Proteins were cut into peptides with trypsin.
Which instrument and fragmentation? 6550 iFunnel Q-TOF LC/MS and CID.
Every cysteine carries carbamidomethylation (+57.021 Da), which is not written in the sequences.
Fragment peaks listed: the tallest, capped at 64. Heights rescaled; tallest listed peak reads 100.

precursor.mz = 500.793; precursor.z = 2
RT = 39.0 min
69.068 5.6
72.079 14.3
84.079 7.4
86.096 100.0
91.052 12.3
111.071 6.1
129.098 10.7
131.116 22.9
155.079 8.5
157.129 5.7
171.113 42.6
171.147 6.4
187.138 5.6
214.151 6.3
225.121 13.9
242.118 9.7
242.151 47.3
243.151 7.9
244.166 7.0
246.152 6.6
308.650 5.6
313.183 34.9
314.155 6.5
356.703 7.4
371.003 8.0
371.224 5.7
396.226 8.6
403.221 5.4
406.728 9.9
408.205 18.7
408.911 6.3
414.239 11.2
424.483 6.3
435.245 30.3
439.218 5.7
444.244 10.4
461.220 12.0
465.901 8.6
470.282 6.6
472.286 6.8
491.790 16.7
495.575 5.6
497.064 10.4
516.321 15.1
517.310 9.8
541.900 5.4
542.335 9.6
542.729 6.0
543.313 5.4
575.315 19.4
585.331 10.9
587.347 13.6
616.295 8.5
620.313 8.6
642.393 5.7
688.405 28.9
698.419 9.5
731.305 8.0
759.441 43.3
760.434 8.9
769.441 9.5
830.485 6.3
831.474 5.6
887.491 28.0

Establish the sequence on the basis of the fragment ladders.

With a charge of 2+, the precursor at m/z 500.793 amounts to 999.571 Da as a neutral molecule.

The y ions, taken from the C-terminus, build up from water plus a proton (19.018):
y ion 516.321: +497.303 = a gap (residues unknown)
y ion 587.347: +71.026 = A
y ion 688.405: +101.058 = T
y ion 759.441: +71.036 = A
y ion 830.485: +71.044 = A
y ion 887.491: +57.006 = G
Remainder from the last y ion to MH+: 113.09 = L/I

Start at 1.007 (a proton) and follow the b series from the N-terminus:
b2 171.113: +170.106 = a gap that may be A + V, or G + L/I (this step gives no order)
b3 242.151: +71.038 = A
b4 313.183: +71.032 = A
b5 414.239: +101.056 = T

These singly charged ions give only part of the sequence: LGAATA[497.303 Da]. Read L as L or I.

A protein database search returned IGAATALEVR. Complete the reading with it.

LEVR weighs 497.296, for the gap of 497.303.
Calculated mass 999.571 Da; observed 999.571 Da.

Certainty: almost certain, 99%
Fragment ions: imm(L/I) at 86.096, b3 at 242.151, y7 at 759.441, b2 at 171.113, b4 at 313.183, y9-H2O^2 at 435.245, y6 at 688.405, y9 at 887.491, p-H2O^2 at 491.790, y4 at 516.321, imm(V) at 72.079, y5 at 587.347, b5 at 414.239, y9^2 at 444.244, y8-H2O^2 at 406.728, b5-H2O at 396.226, y8 at 830.485